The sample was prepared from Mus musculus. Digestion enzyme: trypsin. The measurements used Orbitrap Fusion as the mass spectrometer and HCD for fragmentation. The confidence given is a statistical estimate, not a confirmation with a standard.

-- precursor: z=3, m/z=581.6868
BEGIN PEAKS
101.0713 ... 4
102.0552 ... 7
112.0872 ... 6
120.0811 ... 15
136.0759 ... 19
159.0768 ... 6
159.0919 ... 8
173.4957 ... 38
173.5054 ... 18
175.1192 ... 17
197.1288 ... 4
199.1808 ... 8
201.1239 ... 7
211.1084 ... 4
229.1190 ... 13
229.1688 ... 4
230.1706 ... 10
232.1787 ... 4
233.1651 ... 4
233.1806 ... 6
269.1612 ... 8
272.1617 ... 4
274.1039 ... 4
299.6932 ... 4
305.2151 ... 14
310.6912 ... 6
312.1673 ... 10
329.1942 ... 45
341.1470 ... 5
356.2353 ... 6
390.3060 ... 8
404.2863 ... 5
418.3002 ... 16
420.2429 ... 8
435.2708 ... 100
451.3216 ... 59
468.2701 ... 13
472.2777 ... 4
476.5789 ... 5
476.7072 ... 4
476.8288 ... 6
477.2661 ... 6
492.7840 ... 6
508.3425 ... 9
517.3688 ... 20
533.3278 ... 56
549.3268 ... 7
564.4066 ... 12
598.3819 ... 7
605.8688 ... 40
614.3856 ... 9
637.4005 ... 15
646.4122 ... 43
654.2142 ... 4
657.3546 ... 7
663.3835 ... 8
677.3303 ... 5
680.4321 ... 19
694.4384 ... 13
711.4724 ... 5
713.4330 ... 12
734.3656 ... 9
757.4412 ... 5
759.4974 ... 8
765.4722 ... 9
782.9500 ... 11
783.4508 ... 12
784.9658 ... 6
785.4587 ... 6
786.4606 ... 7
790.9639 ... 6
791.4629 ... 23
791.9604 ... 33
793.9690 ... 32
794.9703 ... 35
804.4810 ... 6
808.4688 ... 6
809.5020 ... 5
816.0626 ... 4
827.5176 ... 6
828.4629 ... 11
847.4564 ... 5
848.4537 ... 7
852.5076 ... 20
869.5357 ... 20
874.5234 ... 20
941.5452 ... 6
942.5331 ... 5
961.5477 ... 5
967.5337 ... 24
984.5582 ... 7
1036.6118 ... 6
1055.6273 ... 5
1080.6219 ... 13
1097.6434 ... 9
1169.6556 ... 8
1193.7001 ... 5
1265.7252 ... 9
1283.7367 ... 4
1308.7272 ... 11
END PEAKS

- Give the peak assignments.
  [(112.0872, "immonium R-NH3"), (159.0768, "internal-SA"), (175.1192, "y1"), (201.1239, "internal-DI-CO"), (229.1190, "internal-DI"), (272.1617, "internal-SAL"), (274.1039, "internal-DSA"), (299.6932, "y5^2"), (305.2151, "intact tag"), (312.1673, "y3-NH3"), (329.1942, "y3"), (356.2353, "y6^2"), (390.3060, "a1"), (418.3002, "b1"), (435.2708, "y8^2"), (468.2701, "y4-NH3"), (492.7840, "y9^2"), (533.3278, "b2"), (549.3268, "y10^2"), (598.3819, "y5"), (605.8688, "y11^2"), (646.4122, "b3"), (663.3835, "y12^2"), (694.4384, "y6-NH3"), (711.4724, "y6"), (759.4974, "b4"), (765.4722, "y7-NH3"), (784.9658, "b12^2"), (852.5076, "y8-NH3"), (869.5357, "y8"), (874.5234, "b5"), (961.5477, "b6"), (967.5337, "y9-NH3"), (984.5582, "y9"), (1080.6219, "y10-NH3"), (1097.6434, "y10"), (1193.7001, "y11-NH3"), (1308.7272, "y12-NH3")]

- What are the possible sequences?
  1) (tmtpro)-IDILDSALLRPGR | 99%

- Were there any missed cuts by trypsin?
  None present.

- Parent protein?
  26S proteasome regulatory subunit 8 (Psmc5, P62196), residues 298 to 310.

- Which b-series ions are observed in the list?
  b1, b2, b3, b4, b5, b6 and b12.